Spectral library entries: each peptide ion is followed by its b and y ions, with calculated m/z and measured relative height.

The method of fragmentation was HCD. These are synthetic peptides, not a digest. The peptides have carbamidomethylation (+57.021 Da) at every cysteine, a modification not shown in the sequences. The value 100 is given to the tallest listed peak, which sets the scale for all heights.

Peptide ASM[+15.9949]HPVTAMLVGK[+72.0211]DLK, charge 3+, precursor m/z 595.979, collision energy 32
147.1128 22 y1
159.0764 16 b2
222.0890 4 b4(2+)
260.1969 22 y2
316.6843 4 y5(2+)
370.6734 13 b7(2+)
375.2238 25 y3
422.7606 2 y7(2+)
443.1707 43 b4
471.7122 5 b9(2+)
528.2543 13 b10(2+)
540.2235 4 b5
575.3399 13 y4
577.7885 27 b11(2+)
606.2992 9 b12(2+)
632.3614 100 y5
639.2919 5 b6
672.3838 4 y12(2+)
731.4298 89 y6
740.3396 13 b7
811.3767 52 b8
820.4128 21 b15(2+)
844.5139 43 y7
942.4172 65 b9
1046.5914 3 y9
1055.5012 22 b10

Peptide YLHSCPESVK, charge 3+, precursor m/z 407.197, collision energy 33
147.1128 100 y1
246.1812 25 y2
280.1579 37 y5(2+)
333.2133 56 y3
414.2136 62 b3
462.2558 25 y4
472.2187 29 y8(2+)
501.2456 19 b4
559.3086 89 y5
661.2762 24 b5
806.3713 51 y7

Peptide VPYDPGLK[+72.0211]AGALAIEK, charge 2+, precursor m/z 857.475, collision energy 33
147.1128 56 y1
197.1284 31 b2
276.1554 24 y2
360.1918 12 b3
389.2395 22 y3
460.2766 13 y4
475.2187 55 b4
535.7795 12 b10(2+)
573.3607 14 y5
620.3690 68 y12(2+)
701.4192 23 y7
772.4564 31 y8
807.9405 20 y15(2+)
972.5724 27 y9
1141.5887 16 b11
1142.6780 15 y11
1239.7307 100 y12
1517.8210 12 y14

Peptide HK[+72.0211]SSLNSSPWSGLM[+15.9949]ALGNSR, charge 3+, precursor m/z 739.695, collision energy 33
175.1190 28 y1
262.1510 10 y2
313.1689 7 b5(2+)
338.1823 62 b2
370.1903 8 b6(2+)
376.1939 8 y3
382.6896 5 y7(2+)
413.7063 17 b7(2+)
425.2143 13 b3
433.2154 89 y4
512.2463 23 b4
546.2994 56 y5
604.2980 6 y11(2+)
617.3365 81 y6
625.3304 38 b5
652.8244 34 y12(2+)
739.3734 52 b6
764.3719 54 y7
826.4053 27 b7
913.4374 83 b8
934.4775 49 y9
1021.5095 100 y10
1196.5695 17 b10
1207.5889 27 y11
1304.6416 38 y12
1340.6229 15 b12
1453.7070 5 b13

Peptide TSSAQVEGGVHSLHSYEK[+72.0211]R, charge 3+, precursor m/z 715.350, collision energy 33
175.1190 14 y1
189.0870 23 b2
276.1190 9 b3
347.1561 7 b4
375.2350 27 y2
446.2196 6 y6(2+)
475.2147 8 b5
502.7616 1 y7(2+)
504.2776 7 y3
527.2516 1 b11(2+)
546.2776 7 y8(2+)
574.2831 5 b6
614.8071 39 y9(2+)
664.3413 5 y10(2+)
667.3409 12 y4
692.8521 12 y11(2+)
721.3628 66 y12(2+)
754.3730 43 y5
785.8840 88 y13(2+)
835.4183 100 y14(2+)
891.4319 100 y6
899.4476 26 y15(2+)
934.9661 28 y16(2+)
978.4821 39 y17(2+)
1004.5160 34 y7
1021.9982 7 y18(2+)
1091.5480 57 y8
1228.6069 33 y9
1327.6753 3 y10
1384.6968 3 y11
1441.7183 10 y12
1570.7609 8 y13
1669.8292 3 y14